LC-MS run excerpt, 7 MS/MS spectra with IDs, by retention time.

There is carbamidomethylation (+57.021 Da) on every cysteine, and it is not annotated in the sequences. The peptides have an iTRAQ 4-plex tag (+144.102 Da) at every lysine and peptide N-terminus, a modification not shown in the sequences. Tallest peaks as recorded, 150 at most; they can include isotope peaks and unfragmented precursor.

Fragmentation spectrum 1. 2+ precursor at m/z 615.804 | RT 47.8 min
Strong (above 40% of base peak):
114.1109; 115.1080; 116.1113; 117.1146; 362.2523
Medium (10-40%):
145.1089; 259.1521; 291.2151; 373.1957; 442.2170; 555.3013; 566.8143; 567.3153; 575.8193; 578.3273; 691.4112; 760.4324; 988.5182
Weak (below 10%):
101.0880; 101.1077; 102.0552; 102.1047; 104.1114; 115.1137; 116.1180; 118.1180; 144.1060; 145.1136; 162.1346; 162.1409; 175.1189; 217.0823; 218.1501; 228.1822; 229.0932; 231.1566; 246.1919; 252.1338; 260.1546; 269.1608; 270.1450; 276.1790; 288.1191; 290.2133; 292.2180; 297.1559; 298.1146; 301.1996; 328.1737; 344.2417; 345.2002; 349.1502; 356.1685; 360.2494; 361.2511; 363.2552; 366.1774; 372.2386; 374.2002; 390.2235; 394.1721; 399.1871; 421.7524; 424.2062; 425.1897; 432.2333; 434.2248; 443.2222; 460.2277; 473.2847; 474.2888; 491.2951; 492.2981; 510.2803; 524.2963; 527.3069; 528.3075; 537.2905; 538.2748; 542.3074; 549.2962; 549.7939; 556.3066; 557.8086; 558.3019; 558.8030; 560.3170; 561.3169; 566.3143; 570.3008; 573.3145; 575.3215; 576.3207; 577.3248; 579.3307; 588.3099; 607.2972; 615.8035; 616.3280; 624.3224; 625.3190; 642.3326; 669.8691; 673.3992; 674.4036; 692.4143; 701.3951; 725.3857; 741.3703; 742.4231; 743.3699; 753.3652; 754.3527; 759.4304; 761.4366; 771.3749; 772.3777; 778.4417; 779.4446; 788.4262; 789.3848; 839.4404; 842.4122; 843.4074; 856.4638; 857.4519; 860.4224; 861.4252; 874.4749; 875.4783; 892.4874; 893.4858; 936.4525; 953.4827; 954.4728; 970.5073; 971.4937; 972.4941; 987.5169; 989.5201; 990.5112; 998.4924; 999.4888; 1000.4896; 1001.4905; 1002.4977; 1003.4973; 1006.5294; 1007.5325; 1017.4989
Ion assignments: reporter (117.1146), reporter (114.1109), reporter (115.1080), reporter (116.1113), y2 (362.2523), prec-H3PO4^2 (566.8143), y4 (578.3273), y1 (291.2151), b3-H3PO4 (442.2170), prec-H3PO4^2 13C (567.3153), y6-H3PO4 (760.4324), b1 (259.1521), tag ion (145.1089), b4-H3PO4 (555.3013), y5 (691.4112), b2 (373.1957), y7-H3PO4 (874.4749), y3 (491.2951), y3-H2O (473.2847), y6-H3PO4 13C (761.4366), y4 13C (579.3307), reporter (115.1137), a1 (231.1566), y2 13C (363.2552), a2 (345.2002), y4-H2O (560.3170), b6-H3PO4 (771.3749), b3-H3PO4 13C (443.2222), y7-H3PO4 13C (875.4783), y5 13C (692.4143), b5-H3PO4 (642.3326), y1 13C (292.2180), b4-H3PO4 13C (556.3066), b7-H3PO4 (842.4122), reporter 13C (118.1180), b2-NH3 (356.1685), y3 13C (492.2981), b6-H3PO4 13C (772.3777), internal-SE (217.0823), y5-H2O (673.3992), b1 13C (260.1546), b2 13C (374.2002), reporter (116.1180), y4-H2O 13C (561.3169), y3-H2O 13C (474.2888), y2-H2O (344.2417), prec^2 (615.8035), immonium E (102.0552), y5-H2O 13C (674.4036), internal-SEA (288.1191)
First choice: NNS(ph)ISEAK 98%
Protein's organism: Mus musculus

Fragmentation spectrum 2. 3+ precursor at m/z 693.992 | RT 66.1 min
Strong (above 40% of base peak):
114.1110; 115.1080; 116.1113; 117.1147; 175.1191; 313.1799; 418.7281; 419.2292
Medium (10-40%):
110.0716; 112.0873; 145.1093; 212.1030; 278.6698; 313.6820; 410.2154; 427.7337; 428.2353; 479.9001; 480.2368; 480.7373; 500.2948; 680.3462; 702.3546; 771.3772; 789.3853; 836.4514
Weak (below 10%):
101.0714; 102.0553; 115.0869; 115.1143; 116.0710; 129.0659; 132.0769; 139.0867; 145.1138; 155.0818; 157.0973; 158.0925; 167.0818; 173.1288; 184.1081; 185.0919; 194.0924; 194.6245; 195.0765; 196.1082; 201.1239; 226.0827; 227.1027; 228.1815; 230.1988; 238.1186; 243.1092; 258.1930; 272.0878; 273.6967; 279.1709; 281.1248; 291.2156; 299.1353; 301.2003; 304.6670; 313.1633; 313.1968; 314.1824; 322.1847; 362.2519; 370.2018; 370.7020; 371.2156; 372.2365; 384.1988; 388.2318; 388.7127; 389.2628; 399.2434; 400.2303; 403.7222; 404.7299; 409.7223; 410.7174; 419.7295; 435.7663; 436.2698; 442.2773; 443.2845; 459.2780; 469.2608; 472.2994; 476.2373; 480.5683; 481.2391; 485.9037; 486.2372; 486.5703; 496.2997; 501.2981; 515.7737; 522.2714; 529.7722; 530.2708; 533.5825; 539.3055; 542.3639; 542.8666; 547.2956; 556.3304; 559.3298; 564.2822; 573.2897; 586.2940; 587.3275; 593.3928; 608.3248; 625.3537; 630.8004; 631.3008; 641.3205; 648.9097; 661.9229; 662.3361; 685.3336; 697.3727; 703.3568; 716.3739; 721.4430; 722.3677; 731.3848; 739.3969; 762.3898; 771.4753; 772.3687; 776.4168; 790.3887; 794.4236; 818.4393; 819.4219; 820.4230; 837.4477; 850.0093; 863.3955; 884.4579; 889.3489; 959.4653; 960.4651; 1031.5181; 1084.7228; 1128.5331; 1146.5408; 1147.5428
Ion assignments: y8-H3PO4^2 (418.7281), reporter (115.1080), reporter (116.1113), reporter (114.1110), reporter (117.1147), y1 (175.1191), y8-H3PO4^2 13C (419.2292), y6-H3PO4^2 (313.1799), y5^2 (278.6698), b5 (702.3546), tag ion (145.1093), b6 (789.3853), immonium R-NH3 (112.0873), b3 (500.2948), internal-PN (212.1030), b6-H2O (771.3772), y8-H3PO4 (836.4514), y6-H3PO4^2 13C (313.6820), immonium E (102.0553), b9 (1146.5408), y8-H3PO4^2 13C2 (419.7295), y7-H3PO4^2 (370.2018), y5^2 13C (279.1709), b2 (372.2365), y5 (556.3304), y5-NH3 (539.3055), b4 (587.3275), y8-H3PO4 13C (837.4477), b7-H2O (884.4579), b5 13C (703.3568), internal-NQ (243.1092), b1 (258.1930), a3 (472.2994), y7-H3PO4^2 13C (370.7020), b6 13C (790.3887), a1 (230.1988), immonium Q (101.0714), y6-H3PO4 (625.3537), internal-SI-CO (173.1288), reporter (115.1143), b9 13C (1147.5428), y4 (459.2780), y7-H3PO4 (739.3969), b3 13C (501.2981), y1-NH3 (158.0925), y3-NH3 (371.2156), internal-PN-CO (184.1081), b8 (1031.5181), y3^2 (194.6245), b9-H2O (1128.5331), a4 (559.3298), internal-SI (201.1239), y6-H3PO4^2 13C2 (314.1824), b5-NH3 (685.3336), internal-AG (129.0659), y9-H3PO4^2 (476.2373)
First choice: LNQSDSIEDPNS(ph)PAGRR 99%
Protein's organism: Mus musculus

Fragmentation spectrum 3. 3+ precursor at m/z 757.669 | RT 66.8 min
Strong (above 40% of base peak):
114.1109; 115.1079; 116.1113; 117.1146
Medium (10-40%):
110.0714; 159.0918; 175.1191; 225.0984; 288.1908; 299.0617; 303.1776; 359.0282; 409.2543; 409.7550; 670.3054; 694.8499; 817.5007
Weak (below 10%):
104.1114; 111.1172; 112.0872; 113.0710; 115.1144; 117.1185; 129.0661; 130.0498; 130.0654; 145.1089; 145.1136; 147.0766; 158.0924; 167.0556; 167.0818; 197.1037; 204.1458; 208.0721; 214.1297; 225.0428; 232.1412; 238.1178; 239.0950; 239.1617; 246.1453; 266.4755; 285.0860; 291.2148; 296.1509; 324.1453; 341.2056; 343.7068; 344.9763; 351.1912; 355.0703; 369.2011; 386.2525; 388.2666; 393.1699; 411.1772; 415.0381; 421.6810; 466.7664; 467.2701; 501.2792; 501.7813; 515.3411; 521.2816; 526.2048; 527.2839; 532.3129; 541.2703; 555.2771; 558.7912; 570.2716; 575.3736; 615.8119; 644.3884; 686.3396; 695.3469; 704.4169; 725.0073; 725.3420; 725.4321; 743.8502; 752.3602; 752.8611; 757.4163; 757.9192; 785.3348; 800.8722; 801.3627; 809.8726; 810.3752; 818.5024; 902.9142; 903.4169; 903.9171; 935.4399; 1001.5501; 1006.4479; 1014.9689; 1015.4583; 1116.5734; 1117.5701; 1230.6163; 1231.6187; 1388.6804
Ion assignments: reporter (115.1079), reporter (116.1113), reporter (114.1109), reporter (117.1146), y6^2 (409.2543), immonium H (110.0714), y1 (175.1191), immonium W (159.0918), y12-H3PO4^2 (694.8499), y3 (303.1776), y6^2 13C (409.7550), b4 (670.3054), y6 (817.5007), y4^2 (288.1908), internal-HW (324.1453), tag ion (145.1089), y9-H3PO4 (1116.5734), y8-H3PO4^2 (501.2792), b1 (232.1412), prec-H3PO4^3 (725.0073), y9-H3PO4^2 (558.7912), internal-HW-CO (296.1509), b2 (369.2011), y10-H3PO4^2 (615.8119), immonium R-NH3 (112.0872), y4 (575.3736), y12-H3PO4^2 13C (695.3469), prec-H3PO4^3 13C (725.3420), y1-NH3 (158.0924), y8-H3PO4 (1001.5501), b5^2 (393.1699), y12-H3PO4 (1388.6804), y5 (704.4169), b5 (785.3348), a2 (341.2056), b2-H2O (351.1912), y13-H3PO4^2 (752.3602), reporter (115.1144), y15-H3PO4^2 (902.9142), y10-H3PO4 13C (1231.6187), y9-H3PO4 13C (1117.5701), y6 13C (818.5024), y14-H3PO4^2 (809.8726), reporter (117.1185), a3 (527.2839), y8-H3PO4^2 13C (501.7813), a1 (204.1458), y7^2 (466.7664), y10-H3PO4 (1230.6163), b6^2 (421.6810), internal-GA (129.0661), b3 (555.2771), y5-H2O^2 (343.7068)
First choice: SHWDDGTNDS(ph)DLEKGAR 99%
Protein's organism: Mus musculus

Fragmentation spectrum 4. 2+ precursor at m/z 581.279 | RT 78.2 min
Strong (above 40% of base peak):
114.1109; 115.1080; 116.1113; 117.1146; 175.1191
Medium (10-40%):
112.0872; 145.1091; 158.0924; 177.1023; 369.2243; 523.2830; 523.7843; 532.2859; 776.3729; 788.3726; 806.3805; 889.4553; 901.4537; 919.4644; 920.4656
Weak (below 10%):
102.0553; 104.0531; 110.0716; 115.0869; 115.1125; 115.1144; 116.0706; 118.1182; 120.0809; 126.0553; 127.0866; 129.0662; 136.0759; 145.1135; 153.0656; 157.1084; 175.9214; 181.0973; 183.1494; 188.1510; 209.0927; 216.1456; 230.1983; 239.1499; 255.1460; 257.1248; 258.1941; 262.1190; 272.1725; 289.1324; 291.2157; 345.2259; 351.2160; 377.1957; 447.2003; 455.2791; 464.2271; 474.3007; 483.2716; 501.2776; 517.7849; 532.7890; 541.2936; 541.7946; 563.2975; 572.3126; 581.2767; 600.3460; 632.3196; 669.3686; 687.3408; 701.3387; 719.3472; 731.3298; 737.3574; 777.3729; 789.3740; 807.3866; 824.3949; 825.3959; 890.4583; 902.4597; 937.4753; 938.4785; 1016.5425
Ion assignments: reporter (114.1109), reporter (115.1080), reporter (117.1146), reporter (116.1113), y1 (175.1191), tag ion (145.1091), y8-H3PO4 (806.3805), b8-H3PO4 (889.4553), prec-H3PO4^2 (532.2859), immonium R-NH3 (112.0872), y1-NH3 (158.0924), y2-NH3 (289.1324), y5 (563.2975), a1 (230.1983), b1 (258.1941), y8-H3PO4 13C (807.3866), immonium M (104.0531), y4 (464.2271), b2 (345.2259), reporter (115.1144), y6-H3PO4 (632.3196), prec-H3PO4^2 13C (532.7890), y7-H3PO4 (719.3472), b8-H3PO4 13C (890.4583), b5-H3PO4 (600.3460), y1-H2O (157.1084), y4-NH3 (447.2003), y3 (377.1957), b4-H3PO4 (501.2776), reporter 13C (118.1182), prec^2 (581.2767), reporter (115.1125)
First choice: LSSS(ph)VSAMR 85% or LSS(ph)SVSAMR 15%
Protein's organism: Mus musculus

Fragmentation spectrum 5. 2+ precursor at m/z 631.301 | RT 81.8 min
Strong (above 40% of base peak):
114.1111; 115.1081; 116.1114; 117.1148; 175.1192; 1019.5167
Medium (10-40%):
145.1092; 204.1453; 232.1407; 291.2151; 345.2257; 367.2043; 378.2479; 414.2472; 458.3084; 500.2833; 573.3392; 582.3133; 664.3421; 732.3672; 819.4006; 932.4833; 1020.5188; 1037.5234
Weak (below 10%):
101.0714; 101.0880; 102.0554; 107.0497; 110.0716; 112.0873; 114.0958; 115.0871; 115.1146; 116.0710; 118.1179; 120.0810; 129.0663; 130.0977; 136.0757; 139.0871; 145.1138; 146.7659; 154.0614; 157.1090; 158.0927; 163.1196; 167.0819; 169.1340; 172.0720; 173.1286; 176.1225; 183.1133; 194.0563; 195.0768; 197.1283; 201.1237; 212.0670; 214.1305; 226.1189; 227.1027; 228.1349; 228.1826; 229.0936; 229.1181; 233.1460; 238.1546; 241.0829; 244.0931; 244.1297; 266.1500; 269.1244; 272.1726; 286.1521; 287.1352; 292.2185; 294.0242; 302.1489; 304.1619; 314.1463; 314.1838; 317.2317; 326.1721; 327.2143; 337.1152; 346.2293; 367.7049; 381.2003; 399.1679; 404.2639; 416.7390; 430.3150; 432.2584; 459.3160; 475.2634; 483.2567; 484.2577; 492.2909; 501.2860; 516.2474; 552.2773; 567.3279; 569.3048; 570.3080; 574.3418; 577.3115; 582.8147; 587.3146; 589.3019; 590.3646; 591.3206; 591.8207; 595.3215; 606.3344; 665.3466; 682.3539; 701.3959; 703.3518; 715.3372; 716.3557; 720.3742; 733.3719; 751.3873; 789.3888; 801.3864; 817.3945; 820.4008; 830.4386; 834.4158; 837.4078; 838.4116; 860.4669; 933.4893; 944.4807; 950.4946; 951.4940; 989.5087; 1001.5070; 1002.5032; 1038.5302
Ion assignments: reporter (116.1114), reporter (115.1081), reporter (117.1148), reporter (114.1111), y1 (175.1192), y4 (500.2833), b1 (232.1407), b2 (345.2257), y7-H3PO4 (819.4006), prec-H3PO4^2 (582.3133), tag ion (145.1092), a1 (204.1453), y8-H3PO4 (932.4833), b3-H2O (414.2472), y6-H3PO4 (732.3672), b5-H3PO4 (664.3421), y2 (304.1619), prec-H3PO4^2 13C (582.8147), b3 (432.2584), y5-H3PO4 (569.3048), y4 13C (501.2860), immonium R-NH3 (112.0873), y8-H3PO4 13C (933.4893), immonium E (102.0554), y4-NH3 (483.2567), y1-NH3 (158.0927), y2-NH3 (287.1352), a3 (404.2639), a2 (317.2317), y7-H3PO4 13C (820.4008), y6-H3PO4 13C (733.3719), internal-PV-CO (169.1340), reporter (115.1146), immonium Y (136.0757), b4-H2O (577.3115), b8-H3PO4 (989.5087), b2-H2O (327.2143), internal-PVE (326.1721), a4 (567.3279), b5-H3PO4 13C (665.3466), internal-LS-H2O (183.1133), internal-PV (197.1283), internal-VE (229.1181), y1 13C (176.1225), internal-LS-CO (173.1286), b7-H3PO4 (860.4669), internal-LS (201.1237), b2 13C (346.2293), b1 13C (233.1460), y5-H3PO4 13C (570.3080), y1-H2O (157.1090), b4 (595.3215), y4-NH3 13C (484.2577), reporter 13C (118.1179), y2-H2O (286.1521)
First choice: SLSYS(ph)PVER 99%
Protein's organism: Mus musculus

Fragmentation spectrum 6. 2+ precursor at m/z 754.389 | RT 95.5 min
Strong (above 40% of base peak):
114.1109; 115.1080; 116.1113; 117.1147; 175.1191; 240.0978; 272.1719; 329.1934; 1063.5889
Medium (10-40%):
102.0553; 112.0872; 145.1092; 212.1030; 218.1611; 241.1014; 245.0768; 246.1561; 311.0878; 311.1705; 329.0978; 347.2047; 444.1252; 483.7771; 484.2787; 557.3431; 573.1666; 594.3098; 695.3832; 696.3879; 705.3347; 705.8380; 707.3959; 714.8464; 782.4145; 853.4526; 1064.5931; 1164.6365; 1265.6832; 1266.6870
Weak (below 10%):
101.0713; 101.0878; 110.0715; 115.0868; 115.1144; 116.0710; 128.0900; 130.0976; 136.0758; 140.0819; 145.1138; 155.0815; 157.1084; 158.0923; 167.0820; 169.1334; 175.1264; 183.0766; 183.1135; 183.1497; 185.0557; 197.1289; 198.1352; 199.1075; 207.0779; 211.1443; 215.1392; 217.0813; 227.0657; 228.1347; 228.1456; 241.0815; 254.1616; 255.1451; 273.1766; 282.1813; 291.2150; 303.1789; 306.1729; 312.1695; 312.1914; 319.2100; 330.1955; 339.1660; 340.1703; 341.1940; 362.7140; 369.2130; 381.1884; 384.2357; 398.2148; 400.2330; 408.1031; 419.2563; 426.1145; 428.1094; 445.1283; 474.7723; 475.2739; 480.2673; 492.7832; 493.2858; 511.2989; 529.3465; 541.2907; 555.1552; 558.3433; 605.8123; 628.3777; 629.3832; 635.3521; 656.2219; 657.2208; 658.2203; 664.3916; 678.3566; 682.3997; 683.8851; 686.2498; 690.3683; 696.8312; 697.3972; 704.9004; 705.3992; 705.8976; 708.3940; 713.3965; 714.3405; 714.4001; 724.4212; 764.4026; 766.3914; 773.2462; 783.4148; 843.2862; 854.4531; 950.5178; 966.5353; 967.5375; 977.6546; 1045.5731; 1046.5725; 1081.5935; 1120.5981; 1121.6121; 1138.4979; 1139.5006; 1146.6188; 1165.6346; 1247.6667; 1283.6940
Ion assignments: reporter (115.1080), reporter (116.1113), reporter (114.1109), y1 (175.1191), reporter (117.1147), y3 (329.1934), y11-H3PO4 (1063.5889), y11-H3PO4 13C (1064.5931), y7-H3PO4 (695.3832), b1 (246.1561), y9-H3PO4 (853.4526), y10-H3PO4^2 (483.7771), y8-H3PO4 (782.4145), immonium R-NH3 (112.0872), a1 (218.1611), b2 (347.2047), b4 (557.3431), y7-H3PO4 13C (696.3879), tag ion (145.1092), y12-H3PO4 (1164.6365), y10-H3PO4^2 13C (484.2787), prec-H3PO4^2 (705.3992), y7-H3PO4 13C2 (697.3972), b5 (628.3777), y10-H3PO4 13C (967.5375), y1-NH3 (158.0923), y10-H3PO4 (966.5353), y9-H3PO4 13C (854.4531), y8-H3PO4 13C (783.4148), y4-H3PO4 (398.2148), reporter (115.1144), b10-H3PO4 (1081.5935), internal-PLAS (369.2130), a2 (319.2100), y1-H2O (157.1084), prec-H3PO4^2 13C (705.8976), b5 13C (629.3832), a4 (529.3465), y3-NH3 (312.1695), y5-H3PO4 (511.2989), y12-H3PO4 13C (1165.6346), y3 13C (330.1955), internal-PLA (282.1813), internal-TPL (312.1914), b4 13C (558.3433)
First choice: TTPLASPSLS(ph)PGR 95%
Protein's organism: Mus musculus

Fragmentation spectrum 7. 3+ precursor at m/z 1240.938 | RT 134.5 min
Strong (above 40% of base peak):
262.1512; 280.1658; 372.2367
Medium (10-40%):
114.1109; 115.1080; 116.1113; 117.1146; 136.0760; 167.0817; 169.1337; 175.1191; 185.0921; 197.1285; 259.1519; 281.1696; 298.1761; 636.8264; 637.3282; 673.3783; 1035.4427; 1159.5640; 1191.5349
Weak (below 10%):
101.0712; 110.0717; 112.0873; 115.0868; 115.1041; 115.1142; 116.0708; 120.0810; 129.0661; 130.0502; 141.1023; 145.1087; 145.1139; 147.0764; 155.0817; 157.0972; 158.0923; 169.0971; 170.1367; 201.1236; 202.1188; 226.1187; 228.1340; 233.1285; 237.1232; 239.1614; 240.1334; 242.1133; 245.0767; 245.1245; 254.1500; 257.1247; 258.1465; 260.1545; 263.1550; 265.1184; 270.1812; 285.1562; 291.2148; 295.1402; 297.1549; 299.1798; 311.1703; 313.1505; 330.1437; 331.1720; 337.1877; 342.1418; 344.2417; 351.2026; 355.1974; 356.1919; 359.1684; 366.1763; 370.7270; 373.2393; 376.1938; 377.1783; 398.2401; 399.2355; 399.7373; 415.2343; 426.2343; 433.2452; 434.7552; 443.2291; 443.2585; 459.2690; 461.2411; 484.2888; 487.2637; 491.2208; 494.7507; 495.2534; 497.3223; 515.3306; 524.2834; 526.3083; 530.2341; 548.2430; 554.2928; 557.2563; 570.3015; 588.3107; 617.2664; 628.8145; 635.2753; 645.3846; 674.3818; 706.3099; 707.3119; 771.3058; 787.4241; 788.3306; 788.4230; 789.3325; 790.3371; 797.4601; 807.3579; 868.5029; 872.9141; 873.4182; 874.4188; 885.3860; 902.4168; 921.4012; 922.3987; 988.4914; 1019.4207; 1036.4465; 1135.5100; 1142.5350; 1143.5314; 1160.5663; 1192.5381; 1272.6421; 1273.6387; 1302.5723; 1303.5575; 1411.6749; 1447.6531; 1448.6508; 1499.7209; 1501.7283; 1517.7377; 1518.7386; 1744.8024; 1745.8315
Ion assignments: y2 (262.1512), internal-PVT-H2O (280.1658), b2 (372.2367), reporter (115.1080), reporter (116.1113), reporter (114.1109), b1 (259.1519), internal-PVT (298.1761), reporter (117.1146), y1 (175.1191), b10 (1159.5640), immonium Y (136.0760), internal-PVT-H2O 13C (281.1696), b5 (673.3783), y2 13C (263.1550), b10 13C (1160.5663), b2 13C (373.2393), a2 (344.2417), b6 (787.4241), immonium Q (101.0712), y2-NH3 (245.1245), b11 (1272.6421), b4 (526.3083), b6 13C (788.4230), tag ion (145.1087), y5-NH3 (530.2341), b11 13C (1273.6387), immonium F (120.0810), b10-NH3 (1142.5350), y9-H2O (902.4168), y3-NH3 (359.1684), b5 13C (674.3818), b8 (988.4914), y1-NH3 (158.0923), internal-PSIGAQ (554.2928), internal-GNI (285.1562), y6-NH3 (617.2664), immonium R-NH3 (112.0873), internal-PVT 13C (299.1798), internal-GAQ (257.1247), b14-H2O (1499.7209), internal-PSIGA (426.2343), internal-SIG-H2O (240.1334), reporter (115.1142), y3 (376.1938), internal-IPGF (415.2343), b14 (1517.7377), a5 (645.3846), b14 13C (1518.7386), internal-AQGV (356.1919), b1 13C (260.1545), internal-SAPV (355.1974), b10-NH3 13C (1143.5314), reporter (115.1041), internal-SIG (258.1465), internal-PVTY (461.2411)
First choice: NIPGFNNSGNISSAPVTYPSIGAQGVNNTASGNNSR 90%
Protein's organism: Mus musculus

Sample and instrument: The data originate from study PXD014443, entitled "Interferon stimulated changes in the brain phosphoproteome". Origin (species): Mus musculus. Conditions of this sample: material: primary astrocytes; extract: singly phosphorylated peptides; fraction: 2. Proteins were proteolysed with trypsin. The spectra were recorded on Q Exactive.